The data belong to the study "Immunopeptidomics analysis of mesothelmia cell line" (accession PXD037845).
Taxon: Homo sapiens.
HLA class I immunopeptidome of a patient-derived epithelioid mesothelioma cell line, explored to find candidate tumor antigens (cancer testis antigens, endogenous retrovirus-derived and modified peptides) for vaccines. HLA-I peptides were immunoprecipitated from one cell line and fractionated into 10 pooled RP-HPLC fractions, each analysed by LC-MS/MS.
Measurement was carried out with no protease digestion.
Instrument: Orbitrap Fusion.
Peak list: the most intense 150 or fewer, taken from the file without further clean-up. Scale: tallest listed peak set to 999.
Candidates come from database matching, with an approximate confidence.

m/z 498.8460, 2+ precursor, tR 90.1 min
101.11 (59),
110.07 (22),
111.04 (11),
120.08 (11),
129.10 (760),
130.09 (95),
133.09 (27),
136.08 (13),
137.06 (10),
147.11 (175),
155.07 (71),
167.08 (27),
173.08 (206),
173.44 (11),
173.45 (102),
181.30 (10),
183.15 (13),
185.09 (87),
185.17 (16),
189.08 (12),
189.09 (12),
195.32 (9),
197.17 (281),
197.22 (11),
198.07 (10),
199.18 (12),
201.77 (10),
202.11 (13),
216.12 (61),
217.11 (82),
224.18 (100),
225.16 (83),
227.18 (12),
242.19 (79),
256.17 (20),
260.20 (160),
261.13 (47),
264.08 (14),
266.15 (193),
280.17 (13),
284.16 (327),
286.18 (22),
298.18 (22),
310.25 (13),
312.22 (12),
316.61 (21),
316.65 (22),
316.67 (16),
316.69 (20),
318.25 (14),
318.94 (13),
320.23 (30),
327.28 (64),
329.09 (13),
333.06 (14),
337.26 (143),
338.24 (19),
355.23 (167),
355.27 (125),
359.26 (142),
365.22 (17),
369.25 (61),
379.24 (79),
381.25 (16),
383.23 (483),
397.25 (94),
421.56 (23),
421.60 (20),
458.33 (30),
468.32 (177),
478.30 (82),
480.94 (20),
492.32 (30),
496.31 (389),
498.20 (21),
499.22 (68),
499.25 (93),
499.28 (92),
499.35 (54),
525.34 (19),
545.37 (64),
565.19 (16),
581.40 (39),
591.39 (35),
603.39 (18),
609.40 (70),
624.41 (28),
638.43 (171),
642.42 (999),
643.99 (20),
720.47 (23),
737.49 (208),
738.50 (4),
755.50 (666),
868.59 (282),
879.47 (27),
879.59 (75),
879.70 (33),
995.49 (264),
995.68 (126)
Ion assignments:
a1 101.11
y1-H2O 129.10
y1-NH3 130.09
y1 147.11
int PS-H2O 167.08
int PS 185.09
int LL-CO 199.18
b2-H2O 224.18
b2-NH3 225.16
int LL 227.18
b2 242.19
y2 260.20
int PSV-H2O 266.15
int LPS-H2O 280.17
int PSV 284.16
int SVV 286.18
int LPS 298.18
a3 327.28
b3-H2O 337.26
b3-NH3 338.24
b3 355.27
y3 359.26
b7^2+ 369.25
int PSVV 383.23
int LPSV 397.25
y4 458.33
int PSVVL 496.31
y5 545.37
y6-H2O 624.41
b6 638.43
y6 642.42
b7-NH3 720.47
b7 737.49
b7 isotope 738.50
y7 755.50
y8 868.59
Match: KLLPSVVLK
Conf.: 0.99
Also possible: none
PTMs: none
Chemical formula: C48H89N11O11
Calculated mass: 995.6743 Da
Matched intensity: 68%
Cleavages seen: 8 of 8
Species: Homo sapiens
Order taken from the database: none